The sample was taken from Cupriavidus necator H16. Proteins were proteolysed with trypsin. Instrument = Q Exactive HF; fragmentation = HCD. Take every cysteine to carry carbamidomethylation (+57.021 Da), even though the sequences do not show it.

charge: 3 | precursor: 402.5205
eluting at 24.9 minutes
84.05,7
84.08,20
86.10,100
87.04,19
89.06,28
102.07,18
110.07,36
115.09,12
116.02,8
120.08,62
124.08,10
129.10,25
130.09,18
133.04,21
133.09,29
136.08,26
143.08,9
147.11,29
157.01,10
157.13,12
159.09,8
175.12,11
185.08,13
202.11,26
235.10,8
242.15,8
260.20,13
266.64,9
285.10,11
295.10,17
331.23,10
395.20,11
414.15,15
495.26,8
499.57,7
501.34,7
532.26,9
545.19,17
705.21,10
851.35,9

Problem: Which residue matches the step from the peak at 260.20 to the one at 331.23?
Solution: Measured gap 71.03 versus residue mass 71.04: a match to alanine (A).

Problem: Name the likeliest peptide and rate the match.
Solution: {"M(+15.99)HEMCVAALK": "very strong"}

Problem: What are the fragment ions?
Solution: y1 (147.11); y2 (260.20); y3 (331.23); y5 (501.34); b2 (285.10); b3 (414.15); b4 (545.19); b5 (705.21); y1-H2O (129.10); y1-NH3 (130.09); int(VAA) (242.15); E-H2O immonium (84.05); K-NH3 immonium (84.08); L/I immonium (86.10); H immonium (110.07); C(cam) immonium (133.04)

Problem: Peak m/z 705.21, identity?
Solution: It is b5 at m/z 705.21: the first 5 residues (MHEMC), charge 1+.